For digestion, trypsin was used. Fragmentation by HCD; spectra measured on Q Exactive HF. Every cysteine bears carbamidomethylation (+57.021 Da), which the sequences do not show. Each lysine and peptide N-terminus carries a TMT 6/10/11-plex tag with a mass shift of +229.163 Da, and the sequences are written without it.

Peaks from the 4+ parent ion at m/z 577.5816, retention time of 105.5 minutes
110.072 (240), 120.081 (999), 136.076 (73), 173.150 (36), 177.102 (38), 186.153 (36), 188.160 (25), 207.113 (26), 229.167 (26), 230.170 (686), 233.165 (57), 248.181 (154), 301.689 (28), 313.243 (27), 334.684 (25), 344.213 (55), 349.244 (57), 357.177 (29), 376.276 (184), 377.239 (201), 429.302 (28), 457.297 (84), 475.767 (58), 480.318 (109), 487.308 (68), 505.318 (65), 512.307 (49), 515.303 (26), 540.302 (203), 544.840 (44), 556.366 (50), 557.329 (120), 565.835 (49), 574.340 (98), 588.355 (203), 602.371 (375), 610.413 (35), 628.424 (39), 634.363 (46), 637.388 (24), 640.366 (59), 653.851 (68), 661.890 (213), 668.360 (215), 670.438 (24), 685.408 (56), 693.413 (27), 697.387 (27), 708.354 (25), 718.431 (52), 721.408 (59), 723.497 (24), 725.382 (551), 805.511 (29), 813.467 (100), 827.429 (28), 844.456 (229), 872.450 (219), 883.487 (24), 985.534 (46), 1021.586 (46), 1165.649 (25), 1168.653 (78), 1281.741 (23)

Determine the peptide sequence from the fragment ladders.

In neutral form, the 4+ precursor at m/z 577.5816 has a mass of 2306.297 Da.

Beginning at water plus a proton (19.018), read the y ions from the C-terminus:
y1 376.276: +357.258 = K(+229.16)
y2 505.318: +129.042 = E
y3 602.371: +97.053 = P
Delta (MH+ - last y): 1704.93 = a gap that this step does not resolve

The b-ion series, read from the N-terminus, with a start of 1.007 (one proton):
b1 377.239: +376.232 = F with the terminal +229.16
b2 540.302: +163.063 = Y
b3 668.360: +128.058 = Q
b4 725.382: +57.022 = G
b5 872.450: +147.068 = F
b6 985.534: +113.084 = L/I

From b 985.534, y 602.371 and the neutral mass: 720.41 = a gap that this step does not resolve

These singly charged ions give only part of the sequence: FYQGFL(720.41 Da)PEK. L stands for leucine or isoleucine, which have the same mass.

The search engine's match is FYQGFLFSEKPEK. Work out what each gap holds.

FSEK(+229.16) weighs 720.401, for the gap of 720.41.
Its calculated mass is 2306.292 Da, and the precursor gives 2306.297.

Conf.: 99%
Peaks accounted for: 120.08 imm(F), 136.08 imm(Y), 230.17 cleaved tag, 301.69 y3++, 349.24 a1, 376.28 y1, 377.24 b1, 480.32 y4++, 487.31 y2-H2O, 505.32 y2, 512.31 a2, 540.30 b2, 544.84 y5++, 574.34 SEK internal, 588.36 y6++, 602.37 y3, 640.37 a3, 661.89 y7++, 668.36 b3, 697.39 a4, 708.35 b4-NH3, 718.43 y8++, 721.41 FSEK internal, 725.38 b4, 844.46 a5, 872.45 b5, 985.53 b6